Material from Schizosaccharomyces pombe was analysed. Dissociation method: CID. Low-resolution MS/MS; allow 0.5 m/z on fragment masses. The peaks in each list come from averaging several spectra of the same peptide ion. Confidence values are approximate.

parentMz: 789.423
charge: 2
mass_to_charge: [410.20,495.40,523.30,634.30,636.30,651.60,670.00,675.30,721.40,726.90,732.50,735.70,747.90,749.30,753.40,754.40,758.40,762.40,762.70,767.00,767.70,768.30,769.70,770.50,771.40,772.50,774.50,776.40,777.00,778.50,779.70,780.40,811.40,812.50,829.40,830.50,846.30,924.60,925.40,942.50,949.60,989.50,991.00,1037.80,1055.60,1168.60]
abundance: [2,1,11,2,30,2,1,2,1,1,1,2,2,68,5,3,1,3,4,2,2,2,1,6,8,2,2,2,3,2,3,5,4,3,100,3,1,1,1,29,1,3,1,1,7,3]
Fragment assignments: 829.40 is y8, 749.30 is b7, 636.30 is b6, 942.50 is y9, 523.30 is b5, 1055.60 is y10, 780.40 is precursor-18^2, 811.40 is y8-18, 1168.60 is y11, 812.50 is y8-18 iso1, 830.50 is y8 iso1, 410.20 is b4, 675.30 is y6
Leading candidate: Q(-17.03)QGLLLLPGGNNNTR
Probability: 99%
Competing matches: nothing close
Mods: cyclisation to pyroglutamate on Q1
Chemical formula: C67H112N22O22
Bond coverage: 5 of 14
From protein: Probable acetylornithine aminotransferase, mitochondrial (arg1, O74548)
Organism: Schizosaccharomyces pombe
Residues whose order the peaks leave open: Q1-L4, P8-G9, G10-R15